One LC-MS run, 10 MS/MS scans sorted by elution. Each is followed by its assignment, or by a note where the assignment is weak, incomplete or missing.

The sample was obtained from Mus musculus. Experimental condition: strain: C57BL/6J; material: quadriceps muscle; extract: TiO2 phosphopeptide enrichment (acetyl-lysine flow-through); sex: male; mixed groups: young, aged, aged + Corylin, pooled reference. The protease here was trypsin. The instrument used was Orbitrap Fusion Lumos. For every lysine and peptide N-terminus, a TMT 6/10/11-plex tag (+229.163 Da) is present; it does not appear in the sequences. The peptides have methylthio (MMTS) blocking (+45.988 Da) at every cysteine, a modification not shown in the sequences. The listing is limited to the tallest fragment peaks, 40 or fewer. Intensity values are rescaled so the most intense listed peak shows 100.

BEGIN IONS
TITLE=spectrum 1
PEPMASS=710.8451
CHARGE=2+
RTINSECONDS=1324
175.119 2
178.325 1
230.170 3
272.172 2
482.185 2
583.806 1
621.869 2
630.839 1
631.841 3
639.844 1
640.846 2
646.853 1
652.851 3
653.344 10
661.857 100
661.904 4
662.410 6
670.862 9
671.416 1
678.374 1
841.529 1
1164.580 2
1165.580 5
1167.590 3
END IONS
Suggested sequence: KNAS[Phospho]CGTR, probability 0.90
Matched intensity: 64%
Labelled peaks: 175.119: y1+ | 230.170: whole tag | 482.185: y4+ | 661.857: prec-H3PO4++ | 841.529: b4-H3PO4+

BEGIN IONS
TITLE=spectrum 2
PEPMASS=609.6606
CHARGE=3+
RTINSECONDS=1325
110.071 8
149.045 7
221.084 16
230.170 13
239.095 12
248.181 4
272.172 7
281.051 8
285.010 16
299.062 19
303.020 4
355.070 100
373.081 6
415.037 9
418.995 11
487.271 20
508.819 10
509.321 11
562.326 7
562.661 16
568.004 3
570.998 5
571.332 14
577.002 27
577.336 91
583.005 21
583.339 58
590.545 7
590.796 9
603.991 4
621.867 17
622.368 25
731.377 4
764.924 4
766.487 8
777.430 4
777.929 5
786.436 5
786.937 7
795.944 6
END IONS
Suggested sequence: STS[Phospho]PEHLHKPR, probability 0.65; S[Phospho]TSPEHLHKPR, probability 0.25; ST[Phospho]SPEHLHKPR, probability 0.10
Labelled peaks (best match): 110.071: imm. H | 230.170: whole tag | 272.172: y2+ | 487.271: b3-H3PO4+ | 508.819: y6++ | 509.321: y6++ isotope | 577.002: prec-H3PO4+++ | 603.991: prec-NH3+++ | 621.867: y8++ | 622.368: y8++ isotope | 766.487: y4+ | 777.929: b10-H3PO4++

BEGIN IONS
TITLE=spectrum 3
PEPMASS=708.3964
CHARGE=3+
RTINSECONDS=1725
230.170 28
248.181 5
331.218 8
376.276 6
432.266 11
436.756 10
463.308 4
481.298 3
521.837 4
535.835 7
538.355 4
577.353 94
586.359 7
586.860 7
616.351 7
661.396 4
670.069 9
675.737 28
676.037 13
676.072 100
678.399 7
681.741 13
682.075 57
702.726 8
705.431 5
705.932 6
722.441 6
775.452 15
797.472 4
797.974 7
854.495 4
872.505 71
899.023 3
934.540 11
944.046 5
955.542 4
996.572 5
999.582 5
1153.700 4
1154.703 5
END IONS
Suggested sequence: TTPSPKT[Phospho]PPGSASK, probability 0.99
Matched intensity: 57%
Labelled peaks: 230.170: whole tag | 331.218: b1+ | 376.276: y1+ | 432.266: b2+ | 436.756: y7++ | 463.308: y2+ | 535.835: b6++ | 577.353: b7-H3PO4++ | 616.351: b4+ | 675.737: prec-H3PO4+++ | 678.399: y5+ | 702.726: prec-NH3+++ | 705.431: y10-H3PO4++ | 705.932: y10-H3PO4++ isotope | 775.452: y6+ | 797.472: y12-H3PO4++ | 797.974: y12-H3PO4++ isotope | 854.495: y7-H2O+ | 872.505: y7+ | 955.542: y8-H3PO4+ | 1153.700: b7-H3PO4+ | 1154.703: b7-H3PO4+ isotope

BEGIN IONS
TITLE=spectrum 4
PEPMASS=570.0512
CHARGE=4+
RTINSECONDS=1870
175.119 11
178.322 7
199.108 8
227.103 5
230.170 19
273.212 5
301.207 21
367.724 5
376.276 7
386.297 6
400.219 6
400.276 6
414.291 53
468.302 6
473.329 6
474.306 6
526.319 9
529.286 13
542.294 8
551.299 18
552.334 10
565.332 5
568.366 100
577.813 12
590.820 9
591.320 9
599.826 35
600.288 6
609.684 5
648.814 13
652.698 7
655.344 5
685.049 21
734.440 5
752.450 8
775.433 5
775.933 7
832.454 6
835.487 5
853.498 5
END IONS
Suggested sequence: ALPGPSTQPPATPTS[Phospho]PHRR, probability 0.75; ALPGPSTQPPAT[Phospho]PTSPHRR, probability 0.10; ALPGPSTQPPATPT[Phospho]SPHRR, probability 0.10
Labelled peaks (best match): 175.119: y1+ | 199.108: int TP | 230.170: whole tag | 273.212: a1+ | 301.207: b1+ | 386.297: a2+ | 414.291: b2+ | 551.299: y10-H3PO4++ | 565.332: y4+ | 568.366: b4+ | 599.826: y11-H3PO4++ | 600.288: y10++ | 648.814: y11++ | 734.440: b6-H2O+ | 752.450: b6+ | 832.454: y7-H3PO4+ | 835.487: b7-H2O+ | 853.498: b7+

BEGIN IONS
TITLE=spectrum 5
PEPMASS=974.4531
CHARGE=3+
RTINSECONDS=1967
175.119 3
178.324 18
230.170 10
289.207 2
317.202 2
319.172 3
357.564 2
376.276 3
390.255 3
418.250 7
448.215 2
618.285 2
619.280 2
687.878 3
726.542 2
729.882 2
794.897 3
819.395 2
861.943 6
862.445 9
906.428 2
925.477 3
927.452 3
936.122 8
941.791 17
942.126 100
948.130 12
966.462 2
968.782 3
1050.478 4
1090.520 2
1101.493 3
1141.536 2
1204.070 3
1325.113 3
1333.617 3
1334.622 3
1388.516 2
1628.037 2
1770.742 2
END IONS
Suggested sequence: STPES[Phospho]GESDKESVGSSSLGNEGSR, probability 0.50; STPESGES[Phospho]DKESVGSSSLGNEGSR, probability 0.45
Labelled peaks (best match): 175.119: y1+ | 230.170: whole tag | 289.207: a1+ | 317.202: b1+ | 319.172: y3+ | 390.255: a2+ | 418.250: b2+ | 448.215: y4+ | 619.280: y6+ | 729.882: b10-H3PO4++ | 819.395: y8+ | 861.943: y15++ | 862.445: y15++ isotope | 906.428: y9+ | 941.791: prec-H3PO4+++ | 968.782: prec-NH3+++ | 1050.478: y11+ | 1090.520: y20-H3PO4++ | 1101.493: b9-H3PO4+

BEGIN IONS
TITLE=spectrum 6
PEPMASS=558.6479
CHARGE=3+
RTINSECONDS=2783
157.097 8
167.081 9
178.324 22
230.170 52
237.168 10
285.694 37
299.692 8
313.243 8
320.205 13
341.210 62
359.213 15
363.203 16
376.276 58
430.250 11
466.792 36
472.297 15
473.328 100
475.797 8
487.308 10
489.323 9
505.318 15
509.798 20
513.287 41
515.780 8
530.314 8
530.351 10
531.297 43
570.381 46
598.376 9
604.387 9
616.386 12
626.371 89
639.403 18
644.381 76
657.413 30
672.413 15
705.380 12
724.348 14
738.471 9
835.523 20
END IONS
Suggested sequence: EATLPPVS[Phospho]PPK, probability 0.99
Matched intensity: 69%
Labelled peaks: 230.170: whole tag | 237.168: y2++ | 285.694: y3++ | 320.205: y4-H3PO4++ | 359.213: b1+ | 376.276: y1+ | 430.250: b2+ | 466.792: y7-H3PO4++ | 473.328: y2+ | 513.287: b3-H2O+ | 515.780: y7++ | 531.297: b3+ | 570.381: y3+ | 616.386: a4+ | 626.371: b4-H2O+ | 639.403: y4-H3PO4+ | 644.381: b4+ | 738.471: y5-H3PO4+ | 835.523: y6-H3PO4+

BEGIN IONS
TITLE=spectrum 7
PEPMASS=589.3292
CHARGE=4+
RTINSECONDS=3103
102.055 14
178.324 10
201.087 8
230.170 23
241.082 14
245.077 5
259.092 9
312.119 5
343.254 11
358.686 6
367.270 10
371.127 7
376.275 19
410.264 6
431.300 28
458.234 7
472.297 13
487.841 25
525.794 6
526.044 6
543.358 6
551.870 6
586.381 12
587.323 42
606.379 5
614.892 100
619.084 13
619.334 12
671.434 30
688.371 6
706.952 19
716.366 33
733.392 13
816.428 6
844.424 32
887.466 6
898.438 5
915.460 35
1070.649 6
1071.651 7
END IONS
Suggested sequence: IEDEQALGS[Phospho]QLQKK, probability 0.99
Matched intensity: 78%
Labelled peaks: 102.055: imm. E | 230.170: whole tag | 245.077: int ED | 343.254: b1+ | 367.270: y2++ | 376.275: y1+ | 431.300: y3++ | 472.297: b2+ | 487.841: y4++ | 543.358: y5-NH3++ | 551.870: y5++ | 586.381: y6-H3PO4++ | 587.323: b3+ | 614.892: y7-H3PO4++ | 671.434: y8-H3PO4++ | 688.371: a4+ | 706.952: y9-H3PO4++ | 716.366: b4+ | 816.428: a5+ | 844.424: b5+ | 887.466: a6+ | 898.438: b6-NH3+ | 915.460: b6+

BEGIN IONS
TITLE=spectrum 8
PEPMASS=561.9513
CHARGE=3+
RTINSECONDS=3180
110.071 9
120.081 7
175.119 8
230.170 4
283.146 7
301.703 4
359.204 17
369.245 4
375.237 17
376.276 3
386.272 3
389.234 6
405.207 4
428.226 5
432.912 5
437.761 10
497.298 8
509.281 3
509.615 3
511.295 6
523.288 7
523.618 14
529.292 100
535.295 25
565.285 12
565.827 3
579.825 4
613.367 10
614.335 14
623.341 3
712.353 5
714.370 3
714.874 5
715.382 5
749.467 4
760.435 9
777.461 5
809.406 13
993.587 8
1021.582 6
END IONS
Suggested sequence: RPFFPFHS[Phospho]PSR, probability 0.99
Matched intensity: 71%
Labelled peaks: 110.071: imm. H | 120.081: imm. F | 175.119: y1+ | 230.170: whole tag | 283.146: y5-H3PO4++ | 359.204: y3+ | 386.272: b1+ | 389.234: b4++ | 405.207: y7-H3PO4++ | 428.226: y4-H3PO4+ | 437.761: b5++ | 511.295: b6++ | 529.292: prec-H3PO4+++ | 565.285: y5-H3PO4+ | 579.825: b7++ | 613.367: b3-NH3+ | 614.335: b8-H3PO4++ | 712.353: y6-H3PO4+ | 749.467: a4+ | 760.435: b4-NH3+ | 777.461: b4+ | 809.406: y7-H3PO4+ | 993.587: a6+ | 1021.582: b6+

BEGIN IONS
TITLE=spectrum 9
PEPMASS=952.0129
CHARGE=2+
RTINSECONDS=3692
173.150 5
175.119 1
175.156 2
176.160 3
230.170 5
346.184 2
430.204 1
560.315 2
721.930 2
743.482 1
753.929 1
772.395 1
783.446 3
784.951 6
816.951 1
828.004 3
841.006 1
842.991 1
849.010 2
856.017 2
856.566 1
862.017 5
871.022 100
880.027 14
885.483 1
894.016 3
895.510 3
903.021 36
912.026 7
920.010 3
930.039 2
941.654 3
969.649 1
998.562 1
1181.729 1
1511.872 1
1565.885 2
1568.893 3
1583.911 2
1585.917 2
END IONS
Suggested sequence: S[Phospho]SKLIM[Oxidation]ELTGGGR, probability 0.90; SS[Phospho]KLIM[Oxidation]ELTGGGR, probability 0.05
Matched intensity: 26%
Labelled peaks (best match): 175.119: y1+ | 230.170: whole tag | 346.184: y4+ | 430.204: y5-NH3+ | 560.315: y6+ | 721.930: y12-CH4SO++ | 743.482: b3-H3PO4+ | 753.929: y12++ | 772.395: y8-CH4SO+ | 856.566: b4-H3PO4+ | 885.483: y9-CH4SO+ | 903.021: prec-H3PO4++ | 920.010: prec-CH4SO++ | 969.649: b5-H3PO4+ | 998.562: y10-CH4SO+

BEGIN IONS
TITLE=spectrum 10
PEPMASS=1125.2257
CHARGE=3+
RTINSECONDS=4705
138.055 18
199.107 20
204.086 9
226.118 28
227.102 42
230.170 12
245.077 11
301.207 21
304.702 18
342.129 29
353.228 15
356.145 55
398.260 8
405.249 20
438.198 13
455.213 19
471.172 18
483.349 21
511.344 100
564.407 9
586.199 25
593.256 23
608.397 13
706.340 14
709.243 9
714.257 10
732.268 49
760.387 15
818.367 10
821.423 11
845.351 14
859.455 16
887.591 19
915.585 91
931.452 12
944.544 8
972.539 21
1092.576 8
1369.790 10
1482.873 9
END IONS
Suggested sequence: APLPPPLPEEVIPQPDSS[Phospho]LEILPEDEDGA, probability 0.45; APLPPPLPEEVIPQPDS[Phospho]SLEILPEDEDGA, probability 0.45
Labelled peaks (best match): 199.107: int PE-CO | 226.118: int PQ | 227.102: int PE | 230.170: whole tag | 245.077: int ED | 301.207: b1+ | 342.129: int PED | 356.145: int PEE | 398.260: b2+ | 405.249: int PLPP | 438.198: int PQPD | 455.213: int PEEV | 471.172: int PEDE | 483.349: a3+ | 511.344: b3+ | 586.199: int PEDED | 608.397: b4+ | 709.243: int PDSS[Phospho]LE | 714.257: y7-H2O+ | 732.268: y7+ | 845.351: y8+ | 887.591: a7+ | 915.585: b7+ | 1369.790: b11+ | 1482.873: b12+